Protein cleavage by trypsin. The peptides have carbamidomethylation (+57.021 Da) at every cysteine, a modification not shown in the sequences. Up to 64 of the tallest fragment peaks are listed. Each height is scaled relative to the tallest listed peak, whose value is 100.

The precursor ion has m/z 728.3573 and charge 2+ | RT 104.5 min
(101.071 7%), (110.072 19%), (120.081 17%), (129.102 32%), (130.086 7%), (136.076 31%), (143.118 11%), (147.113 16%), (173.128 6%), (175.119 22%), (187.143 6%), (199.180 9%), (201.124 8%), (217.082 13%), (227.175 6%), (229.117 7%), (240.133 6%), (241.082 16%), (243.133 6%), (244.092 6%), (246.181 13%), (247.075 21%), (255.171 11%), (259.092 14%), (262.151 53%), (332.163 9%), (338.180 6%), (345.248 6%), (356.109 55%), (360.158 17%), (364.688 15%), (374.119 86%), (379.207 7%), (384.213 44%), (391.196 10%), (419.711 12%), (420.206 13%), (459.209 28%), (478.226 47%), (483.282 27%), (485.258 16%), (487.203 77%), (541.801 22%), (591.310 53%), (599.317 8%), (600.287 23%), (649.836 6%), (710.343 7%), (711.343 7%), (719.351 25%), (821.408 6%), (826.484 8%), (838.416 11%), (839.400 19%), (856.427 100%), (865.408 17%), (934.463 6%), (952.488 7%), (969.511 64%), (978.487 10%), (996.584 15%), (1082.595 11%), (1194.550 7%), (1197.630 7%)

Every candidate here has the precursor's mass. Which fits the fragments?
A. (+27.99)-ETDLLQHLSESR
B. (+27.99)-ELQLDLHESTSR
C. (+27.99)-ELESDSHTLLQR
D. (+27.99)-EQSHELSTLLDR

(+27.99)-ETDLLQHLSESR, candidate A.

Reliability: highly likely
Assigned peaks: 856.427 is y7 | 374.119 is b3 | 487.203 is b4 | 969.511 is y8 | 356.109 is b3-H2O | 591.310 is y5 | 262.151 is y2 | 478.226 is y4 | 459.209 is a4 | 719.351 is precursor-H2O++ | 600.287 is b5 | 175.119 is y1 | 541.801 is y9++ | 839.400 is y7-NH3 | 110.072 is H immonium | 865.408 is b7 | 241.082 is b2-H2O | 485.258 is y8++ | 364.688 is y6++ | 259.092 is b2 | 420.206 is y7-NH3++ | 217.082 is int. TD | 419.711 is y7-H2O++ | 1082.595 is y9 | 838.416 is y7-H2O | 391.196 is y3 | 978.487 is b8 | 199.180 is int. LL-CO | 599.317 is y10++ | 201.124 is int. LS | 101.071 is Q immonium | 711.343 is y6-NH3 | 1197.630 is y10 | 952.488 is y8-NH3 | 379.207 is int. LQH | 229.117 is int. DL | 649.836 is y11++ | 173.128 is int. LS-CO | 338.180 is int. HLS | 227.175 is int. LL